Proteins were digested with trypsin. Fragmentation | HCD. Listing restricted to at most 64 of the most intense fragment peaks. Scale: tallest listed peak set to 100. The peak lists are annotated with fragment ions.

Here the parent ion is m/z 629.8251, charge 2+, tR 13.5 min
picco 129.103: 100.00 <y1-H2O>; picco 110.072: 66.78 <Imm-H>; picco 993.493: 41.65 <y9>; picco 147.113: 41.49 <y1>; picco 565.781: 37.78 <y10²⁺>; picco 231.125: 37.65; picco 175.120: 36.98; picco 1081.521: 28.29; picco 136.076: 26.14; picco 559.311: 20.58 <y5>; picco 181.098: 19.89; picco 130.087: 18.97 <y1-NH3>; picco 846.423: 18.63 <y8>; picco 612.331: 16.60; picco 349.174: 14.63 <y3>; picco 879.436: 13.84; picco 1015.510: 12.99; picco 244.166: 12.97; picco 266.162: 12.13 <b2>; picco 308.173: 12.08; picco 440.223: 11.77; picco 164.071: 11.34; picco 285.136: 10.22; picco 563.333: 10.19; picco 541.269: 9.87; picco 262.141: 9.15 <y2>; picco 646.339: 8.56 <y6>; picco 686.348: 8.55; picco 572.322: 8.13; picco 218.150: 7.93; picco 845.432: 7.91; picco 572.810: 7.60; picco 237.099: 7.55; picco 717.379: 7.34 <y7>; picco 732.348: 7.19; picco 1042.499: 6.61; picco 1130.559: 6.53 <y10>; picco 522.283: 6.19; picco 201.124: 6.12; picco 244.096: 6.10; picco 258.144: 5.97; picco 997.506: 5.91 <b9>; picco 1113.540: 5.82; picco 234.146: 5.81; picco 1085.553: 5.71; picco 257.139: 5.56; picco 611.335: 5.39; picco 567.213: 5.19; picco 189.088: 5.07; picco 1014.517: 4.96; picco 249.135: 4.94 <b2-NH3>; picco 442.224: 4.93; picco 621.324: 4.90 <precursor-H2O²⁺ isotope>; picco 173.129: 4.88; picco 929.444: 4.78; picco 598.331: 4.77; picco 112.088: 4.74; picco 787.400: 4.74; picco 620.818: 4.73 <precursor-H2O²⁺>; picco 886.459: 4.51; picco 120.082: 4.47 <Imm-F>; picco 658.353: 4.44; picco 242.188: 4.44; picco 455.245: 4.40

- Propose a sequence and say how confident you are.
  KHFEASPLSDK (99%)

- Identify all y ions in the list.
  y1, y2, y3, y5, y6, y7, y8, y9 and y10.

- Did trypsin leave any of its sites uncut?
  1 found, after K1.